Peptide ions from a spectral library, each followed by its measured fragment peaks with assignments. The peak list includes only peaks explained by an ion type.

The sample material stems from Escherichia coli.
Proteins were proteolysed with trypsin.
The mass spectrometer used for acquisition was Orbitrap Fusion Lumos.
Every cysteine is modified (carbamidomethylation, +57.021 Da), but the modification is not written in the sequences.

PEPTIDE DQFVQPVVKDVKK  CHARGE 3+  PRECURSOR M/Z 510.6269
120.081 14 F immonium
129.102 25 y(1)-H2O
130.086 7 y(1)-NH3
147.113 16 y(1)
169.134 6 internal PV-CO
197.129 7 internal PV
216.098 8 a(2)
219.149 35 internal FV-CO
226.082 14 b(2)-H2O
227.066 27 b(2)-NH3
228.134 21 internal VQ
244.093 70 b(2)
247.144 16 internal FV
275.208 7 y(2)
374.276 18 y(3)
375.202 17 internal QFV
391.161 11 b(3)
456.797 48 y(8)²⁺
489.303 9 y(4)
512.314 54 y(9)-NH3²⁺
539.319 12 internal PVVKD
570.361 17 y(10)²⁺
617.398 12 y(5)
638.387 17 internal PVVKDV
643.895 33 y(11)²⁺
716.467 18 y(6)
815.535 7 y(7)
912.588 100 y(8)
1023.620 10 y(9)-NH3
P(correct): 99%

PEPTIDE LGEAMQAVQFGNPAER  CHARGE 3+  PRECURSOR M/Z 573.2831
120.081 49 F immonium
143.117 13 a(2)
171.113 22 b(2)
175.119 48 y(1)
236.629 24 y(4)²⁺
331.143 15 internal AMQ
371.193 18 b(4)
472.251 66 y(4)
630.294 28 b(6)
643.316 100 y(6)
701.329 34 b(7)
790.386 92 y(7)
901.417 22 y(8)-NH3
918.442 73 y(8)
P(correct): 99%

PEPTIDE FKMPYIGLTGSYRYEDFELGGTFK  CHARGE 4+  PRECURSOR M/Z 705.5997
120.081 27 F immonium
129.102 45 y(1)-H2O
136.076 18 Y immonium
233.128 23 internal PY-CO
261.123 27 internal PY
272.160 13 internal GLT
276.170 29 b(2)
294.181 13 y(2)
392.163 19 internal MPY
407.211 15 b(3)
452.249 20 y(4)
509.272 34 y(5)
526.286 15 b(9)²⁺
622.356 48 y(6)
667.325 19 b(5)
780.413 15 b(6)
837.432 30 b(7)
856.404 22 y(14)²⁺
884.912 100 y(15)²⁺
898.466 23 y(8)
935.436 95 y(16)²⁺
1011.482 17 y(18)-H2O²⁺
1011.981 47 y(18)-NH3²⁺
1020.489 49 y(18)²⁺
P(correct): 99%

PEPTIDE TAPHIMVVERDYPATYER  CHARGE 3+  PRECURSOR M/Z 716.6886
136.076 8 Y immonium
145.097 16 a(2)
173.092 7 b(2)
175.119 19 y(1)
207.124 11 internal PH-CO
223.155 9 internal HI-CO
235.119 64 internal PH
251.150 7 internal HI
252.134 3 b(3)-H2O
348.202 7 internal PHI
407.204 8 b(4)
479.243 3 internal PHIM
520.288 2 b(5)
585.781 6 y(9)²⁺
626.977 41 y(15)³⁺
650.303 3 y(10)²⁺
659.328 46 y(16)³⁺
699.835 7 y(11)²⁺
700.339 8 y(11)²⁺ isotope
710.686 2 parent-H2O³⁺
736.362 10 y(6)
749.371 16 y(12)²⁺
814.891 89 y(13)²⁺
871.433 100 y(14)²⁺
899.425 13 y(7)
939.963 28 y(15)²⁺
979.977 2 y(16)-NH3²⁺
988.489 35 y(16)²⁺
1014.455 4 y(8)
1282.569 3 y(10)-NH3
P(correct): 99%